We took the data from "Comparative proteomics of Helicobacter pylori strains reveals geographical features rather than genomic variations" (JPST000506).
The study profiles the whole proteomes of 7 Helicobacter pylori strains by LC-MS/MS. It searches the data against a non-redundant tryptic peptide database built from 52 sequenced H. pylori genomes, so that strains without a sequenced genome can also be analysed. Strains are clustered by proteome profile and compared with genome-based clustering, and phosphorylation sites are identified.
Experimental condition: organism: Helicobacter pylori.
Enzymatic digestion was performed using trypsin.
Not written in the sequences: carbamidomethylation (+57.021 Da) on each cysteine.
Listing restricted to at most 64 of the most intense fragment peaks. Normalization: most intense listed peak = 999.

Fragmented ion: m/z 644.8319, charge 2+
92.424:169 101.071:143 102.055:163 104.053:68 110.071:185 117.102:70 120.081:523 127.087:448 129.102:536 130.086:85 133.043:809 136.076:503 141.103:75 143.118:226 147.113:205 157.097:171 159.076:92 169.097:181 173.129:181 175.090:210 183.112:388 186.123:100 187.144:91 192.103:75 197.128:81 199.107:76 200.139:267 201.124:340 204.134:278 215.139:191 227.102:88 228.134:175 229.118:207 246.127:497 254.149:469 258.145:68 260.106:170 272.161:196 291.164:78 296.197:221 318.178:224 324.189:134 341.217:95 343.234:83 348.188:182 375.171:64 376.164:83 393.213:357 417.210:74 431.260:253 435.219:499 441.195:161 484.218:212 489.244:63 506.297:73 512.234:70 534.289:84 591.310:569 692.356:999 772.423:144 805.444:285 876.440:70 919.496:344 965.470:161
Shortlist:
1) [-17.0265]-QLVCITGVSGSGK | 0.99
Precursor error: -0.0 ppm
Share of listed intensity explained: 45%
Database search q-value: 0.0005
From protein: UvrABC system protein A (uvrA, P56474)
Residues: 625-637
Species: Helicobacter pylori
Fragment matches:
y_1+: 147.113
y_2+: 204.134
y_3+: 291.164
y_4+: 348.188
y_5+: 435.219
y_6+: 534.289
y_7+: 591.310
y_8+: 692.356
y_9+: 805.444
y_10+: 965.470
b_3+: 324.189
b_4+: 484.218
y_1-H2O+: 129.102
y_1-NH3+: 130.086
y_2-H2O+: 186.123
y_5-H2O+: 417.210
a_2+: 197.128
a_3+: 296.197
int. ITG-H2O: 254.149
int. TGV: 258.145
int. ITG: 272.161
int. CIT: 375.171
immonium Q: 101.071
immonium C(cam): 133.043